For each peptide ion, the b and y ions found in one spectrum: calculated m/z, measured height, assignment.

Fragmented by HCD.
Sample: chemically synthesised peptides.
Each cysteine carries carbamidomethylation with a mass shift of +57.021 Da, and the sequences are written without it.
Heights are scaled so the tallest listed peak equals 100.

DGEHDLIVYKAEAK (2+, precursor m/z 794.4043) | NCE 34
147.113	51	y1
218.150	61	y2
347.193	9	y3
418.230	33	y4
439.157	51	b4
546.325	29	y5
554.184	99	b5
643.859	10	y11^2
667.268	100	b6
709.388	11	y6
780.352	72	b7
808.456	44	y7
879.421	35	b8
921.540	14	y8
1034.625	11	y9
1149.651	17	y10

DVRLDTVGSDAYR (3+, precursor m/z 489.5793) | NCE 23
215.103	2	b2
262.627	2	y4^2
300.161	1	b5^2
306.143	7	y5^2
334.654	10	y6^2
338.182	7	y2
350.685	12	b6^2
371.204	1	b3
384.188	4	y7^2
400.219	4	b7^2
409.219	17	y3
428.730	3	b8^2
472.246	2	b9^2
524.246	23	y4
599.315	9	b5
611.278	16	y5
626.818	3	y11^2
668.300	100	y6
700.362	66	b6
767.368	3	y7
799.431	15	b7
856.452	4	b8

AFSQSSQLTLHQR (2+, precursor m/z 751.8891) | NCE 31
175.119	18	y1
219.113	38	b2
303.178	28	y2
306.145	11	b3
440.236	49	y3
521.235	11	b5
535.291	10	y9^2
553.320	31	y4
599.320	11	y10^2
642.836	51	y11^2
654.368	70	y5
767.452	42	y6
895.511	31	y7
982.543	67	y8
1069.575	100	y9
1197.633	14	y10
1284.666	46	y11

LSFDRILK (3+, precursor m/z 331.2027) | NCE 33
147.113	84	y1
201.123	7	b2
260.197	25	y2
265.195	5	y4^2
322.708	4	y5^2
373.281	5	y3
396.242	18	y6^2
439.758	14	y7^2
529.382	29	y4
619.320	55	b5
644.409	100	y5
732.404	23	b6
791.477	25	y6

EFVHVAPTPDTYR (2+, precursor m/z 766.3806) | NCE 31
175.119	8	y1
277.118	12	b2
439.230	20	y3
513.246	37	b4
578.791	18	y10^2
612.314	19	b5
651.310	5	y5
683.351	13	b6
849.410	61	y7
920.447	100	y8
1019.516	46	y9
1156.575	8	y10

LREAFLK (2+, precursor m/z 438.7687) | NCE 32
147.113	46	y1
235.640	1	b4^2
260.197	12	y2
270.192	4	b2
399.235	4	b3
407.265	1	y3
470.272	24	b4
478.302	1	y4
607.345	3	y5
617.341	100	b5
730.425	41	b6

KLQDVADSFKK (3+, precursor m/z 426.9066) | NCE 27
147.113	8	y1
242.186	5	b2
243.140	4	b4^2
255.158	23	y4^2
275.208	12	y2
292.674	8	b5^2
312.671	13	y5^2
328.192	3	b6^2
348.190	20	y6^2
370.245	10	b3
397.724	9	y7^2
422.276	13	y3
455.237	3	y8^2
485.272	100	b4
509.308	43	y4
519.267	8	y9^2
566.803	1	b10^2
575.809	22	y10^2
584.340	63	b5
624.335	97	y5
655.377	12	b6
695.372	73	y6
770.404	11	b7
794.441	4	y7
909.468	9	y8
1004.505	2	b9